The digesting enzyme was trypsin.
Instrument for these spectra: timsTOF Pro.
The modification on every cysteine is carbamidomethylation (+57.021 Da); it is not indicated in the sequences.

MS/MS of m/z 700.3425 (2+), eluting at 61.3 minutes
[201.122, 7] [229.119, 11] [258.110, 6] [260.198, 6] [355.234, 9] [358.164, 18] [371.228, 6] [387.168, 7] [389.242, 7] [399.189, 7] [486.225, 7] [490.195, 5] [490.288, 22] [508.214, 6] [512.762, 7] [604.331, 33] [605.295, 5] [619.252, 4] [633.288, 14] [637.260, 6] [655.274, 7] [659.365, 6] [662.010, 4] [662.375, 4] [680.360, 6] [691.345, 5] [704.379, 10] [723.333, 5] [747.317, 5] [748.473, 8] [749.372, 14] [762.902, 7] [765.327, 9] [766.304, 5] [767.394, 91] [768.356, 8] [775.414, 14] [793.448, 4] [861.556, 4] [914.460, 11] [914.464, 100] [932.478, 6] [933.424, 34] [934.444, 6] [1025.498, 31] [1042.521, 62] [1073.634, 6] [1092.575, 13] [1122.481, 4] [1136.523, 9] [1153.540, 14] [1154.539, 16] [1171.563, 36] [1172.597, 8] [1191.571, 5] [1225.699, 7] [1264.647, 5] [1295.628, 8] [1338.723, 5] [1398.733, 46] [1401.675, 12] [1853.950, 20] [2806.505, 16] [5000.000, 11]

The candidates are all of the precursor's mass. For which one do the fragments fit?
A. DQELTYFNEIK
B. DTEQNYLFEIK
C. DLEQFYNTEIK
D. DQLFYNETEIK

It's C: DLEQFYNTEIK. Counting the matched b and y ions gives 4 for A, 2 for B, 12 for C and 3 for D.

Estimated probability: 0.99
Peaks accounted for: 201.122 a2; 229.119 b2; 258.110 int. EQ; 260.198 y2; 358.164 b3; 371.228 y3-H2O; 389.242 y3; 486.225 b4; 490.288 y4; 512.762 y8-H2O^2; 604.331 y5; 605.295 a5; 633.288 b5; 691.345 precursor-H2O^2; 767.394 y6; 914.460 y7; 1025.498 y8-NH3; 1042.521 y8; 1122.481 b9-H2O; 1154.539 y9-NH3; 1171.563 y9